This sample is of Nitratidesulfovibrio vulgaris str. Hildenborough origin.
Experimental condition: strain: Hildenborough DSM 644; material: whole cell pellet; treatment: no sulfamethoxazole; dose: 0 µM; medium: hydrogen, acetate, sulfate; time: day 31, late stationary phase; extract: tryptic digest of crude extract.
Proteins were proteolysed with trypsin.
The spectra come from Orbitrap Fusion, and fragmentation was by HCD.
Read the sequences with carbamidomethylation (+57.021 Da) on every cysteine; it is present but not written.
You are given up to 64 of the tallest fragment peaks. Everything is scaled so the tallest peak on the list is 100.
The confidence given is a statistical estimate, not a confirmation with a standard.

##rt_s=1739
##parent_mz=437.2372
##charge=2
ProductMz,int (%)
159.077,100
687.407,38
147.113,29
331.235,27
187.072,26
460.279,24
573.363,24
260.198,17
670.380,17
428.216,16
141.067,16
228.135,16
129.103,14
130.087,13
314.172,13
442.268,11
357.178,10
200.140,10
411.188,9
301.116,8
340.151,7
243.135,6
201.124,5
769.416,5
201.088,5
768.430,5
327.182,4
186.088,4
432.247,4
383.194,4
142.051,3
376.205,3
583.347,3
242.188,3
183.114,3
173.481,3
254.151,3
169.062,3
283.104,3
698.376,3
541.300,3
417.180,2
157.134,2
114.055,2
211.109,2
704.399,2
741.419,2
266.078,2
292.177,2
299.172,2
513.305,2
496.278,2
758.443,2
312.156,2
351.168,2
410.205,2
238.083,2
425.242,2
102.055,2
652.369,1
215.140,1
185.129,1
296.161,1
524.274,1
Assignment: DANLEALK
Conf.: very high, 99%
Precursor error: -0.6 ppm | Intensity explained: 81% | Backbone bonds with an ion: 7 of 7 | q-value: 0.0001 | Protein match: Ketol-acid reductoisomerase (NADP(+)) (ilvC, Q72CA6) | Organism: Nitratidesulfovibrio vulgaris | Observed mass: 872.460 Da
Ions assigned: 147.113 y1, 260.198 y2, 331.235 y3, 460.279 y4, 573.363 y5, 687.407 y6, 758.443 y7, 187.072 b2, 301.116 b3, 129.103 y1-18, 130.087 y1-17, 242.188 y2-18, 442.268 y4-18, 670.380 y6-17, 741.419 y7-17, 169.062 b2-18, 283.104 b3-18, 159.077 a2, 157.134 int AL-28, 185.129 int AL, 186.088 int AN, 200.140 int NL-28, 201.088 int EA, 215.140 int LE-28, 228.135 int NL, 243.135 int LE, 296.161 int LEA-18, 299.172 int ANL, 314.172 int LEA, 357.178 int NLE, 428.216 int ANLE, 102.055 imm. E